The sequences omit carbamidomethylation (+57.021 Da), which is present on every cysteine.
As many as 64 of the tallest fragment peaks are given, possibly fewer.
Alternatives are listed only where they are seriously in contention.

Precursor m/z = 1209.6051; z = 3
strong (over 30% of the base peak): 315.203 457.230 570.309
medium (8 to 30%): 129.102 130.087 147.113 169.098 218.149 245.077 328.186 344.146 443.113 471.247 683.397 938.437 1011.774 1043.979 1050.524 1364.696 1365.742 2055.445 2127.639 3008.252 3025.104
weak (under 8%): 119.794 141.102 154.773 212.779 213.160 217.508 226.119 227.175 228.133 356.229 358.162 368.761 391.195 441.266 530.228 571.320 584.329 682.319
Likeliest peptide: IVDEILLGEGM[+15.9949]PQMTSM[+15.9949]TVGQPGTYQYNLIPAK
Estimated confidence: 30%
Lower-ranked matches: IVDEILLGEGMPQM[+15.9949]TSM[+15.9949]TVGQPGTYQYNLIPAK [30%]; IVDEILLGEGM[+15.9949]PQM[+15.9949]TSMTVGQPGTYQYNLIPAK [25%]
Ions assigned under the best match:
y1-H2O	129.10
y1-NH3	130.09
int PA-CO	141.10
y1	147.11
int PA	169.10
b2	213.16
y2	218.15
int PQ	226.12
int IL	227.18
int NL	228.13
int DE	245.08
y3	315.20
b3	328.19
int VDE	344.15
int DEI	358.16
int YNL	391.20
b4	457.23
int DEIL	471.25
b5	570.31
b6	683.40

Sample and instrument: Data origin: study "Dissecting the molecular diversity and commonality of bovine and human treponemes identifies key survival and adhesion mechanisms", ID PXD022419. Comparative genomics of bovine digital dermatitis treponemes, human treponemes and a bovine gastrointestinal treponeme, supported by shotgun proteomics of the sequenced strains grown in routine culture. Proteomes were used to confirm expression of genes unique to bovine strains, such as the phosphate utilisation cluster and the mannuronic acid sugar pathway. Experimental condition: material: cell pellet. The digesting enzyme was trypsin. Tandem mass spectra were obtained on Q Exactive.